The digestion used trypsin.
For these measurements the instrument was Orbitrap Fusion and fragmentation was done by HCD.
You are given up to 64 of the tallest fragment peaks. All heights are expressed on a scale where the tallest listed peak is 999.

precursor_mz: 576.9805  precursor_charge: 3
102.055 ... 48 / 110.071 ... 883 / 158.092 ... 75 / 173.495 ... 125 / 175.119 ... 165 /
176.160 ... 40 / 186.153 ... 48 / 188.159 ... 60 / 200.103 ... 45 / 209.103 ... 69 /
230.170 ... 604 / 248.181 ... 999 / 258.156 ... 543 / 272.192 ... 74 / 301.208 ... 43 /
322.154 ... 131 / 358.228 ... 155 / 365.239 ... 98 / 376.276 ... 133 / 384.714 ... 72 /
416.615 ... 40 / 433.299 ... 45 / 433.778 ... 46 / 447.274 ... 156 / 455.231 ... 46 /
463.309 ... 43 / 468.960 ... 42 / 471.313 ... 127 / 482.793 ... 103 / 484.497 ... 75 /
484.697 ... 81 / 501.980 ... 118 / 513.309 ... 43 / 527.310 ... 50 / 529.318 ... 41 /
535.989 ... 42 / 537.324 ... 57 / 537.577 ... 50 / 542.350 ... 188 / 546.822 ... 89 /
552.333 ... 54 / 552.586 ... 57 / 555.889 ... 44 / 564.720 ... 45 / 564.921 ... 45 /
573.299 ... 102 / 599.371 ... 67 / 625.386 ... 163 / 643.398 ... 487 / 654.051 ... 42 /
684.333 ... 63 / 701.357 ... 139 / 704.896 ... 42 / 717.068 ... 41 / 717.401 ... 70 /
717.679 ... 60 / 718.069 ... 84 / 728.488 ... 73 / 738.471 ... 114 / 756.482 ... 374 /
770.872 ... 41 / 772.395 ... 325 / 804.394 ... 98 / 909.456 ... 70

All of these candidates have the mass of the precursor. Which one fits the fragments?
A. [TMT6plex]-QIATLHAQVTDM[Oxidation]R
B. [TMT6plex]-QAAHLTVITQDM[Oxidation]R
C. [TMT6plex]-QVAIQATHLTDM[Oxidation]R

Answer: A, [TMT6plex]-QIATLHAQVTDM[Oxidation]R.

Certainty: 99%
Identified fragments: y1 at 175.119, y2 at 322.154, b1 at 358.228, b2 at 471.313, b3 at 542.350, b4 at 643.398, b5 at 756.482, b6^2 at 447.274, b7^2 at 482.793, b8^2 at 546.822, y1-NH3 at 158.092, y2-CH4SO at 258.156, y5-CH4SO at 573.299, y6-CH4SO at 701.357, y7-CH4SO at 772.395, y8-CH4SO at 909.456, b4-H2O at 625.386, b5-H2O at 738.471, a5 at 728.488, immonium H at 110.071, whole tag at 230.170